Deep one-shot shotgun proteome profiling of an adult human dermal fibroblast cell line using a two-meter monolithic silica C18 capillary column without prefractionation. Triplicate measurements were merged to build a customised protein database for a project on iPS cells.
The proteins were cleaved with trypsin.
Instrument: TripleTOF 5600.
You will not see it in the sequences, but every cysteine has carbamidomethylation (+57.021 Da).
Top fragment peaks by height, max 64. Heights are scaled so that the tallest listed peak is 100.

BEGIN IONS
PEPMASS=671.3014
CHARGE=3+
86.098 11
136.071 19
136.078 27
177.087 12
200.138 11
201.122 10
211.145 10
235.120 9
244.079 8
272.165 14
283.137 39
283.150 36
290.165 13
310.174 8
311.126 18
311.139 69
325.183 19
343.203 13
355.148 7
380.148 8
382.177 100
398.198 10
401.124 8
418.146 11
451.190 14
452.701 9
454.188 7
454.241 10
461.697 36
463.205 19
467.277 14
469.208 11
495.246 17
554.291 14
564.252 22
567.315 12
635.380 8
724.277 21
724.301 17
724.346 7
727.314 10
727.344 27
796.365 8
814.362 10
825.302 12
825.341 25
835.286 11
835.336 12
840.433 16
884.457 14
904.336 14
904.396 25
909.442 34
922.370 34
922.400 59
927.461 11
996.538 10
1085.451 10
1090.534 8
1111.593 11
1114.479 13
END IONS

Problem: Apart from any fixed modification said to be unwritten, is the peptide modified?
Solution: No.

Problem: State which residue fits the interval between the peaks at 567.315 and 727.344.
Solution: Observed 160.029, residue mass 160.031, matched to cysteine (C) with carbamidomethylation.

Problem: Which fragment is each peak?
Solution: imm L/I at 86.10, imm Y at 136.08, b2+ at 211.15, y7++ at 461.70, y3+ at 463.21, y4+ at 564.25, b5+ at 567.32, y5+ at 724.28, b6+ at 727.34, y6+ at 825.34, b7+ at 840.43, b8-H2O+ at 909.44, y7+ at 922.40, b8+ at 927.46, y8+ at 1085.45, b9+ at 1090.53

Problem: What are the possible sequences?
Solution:
1. LPVQECLSYPTCTQCR (high)

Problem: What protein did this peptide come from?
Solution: Plexin-B2 (PLXNB2, O15031), residues 464 to 479.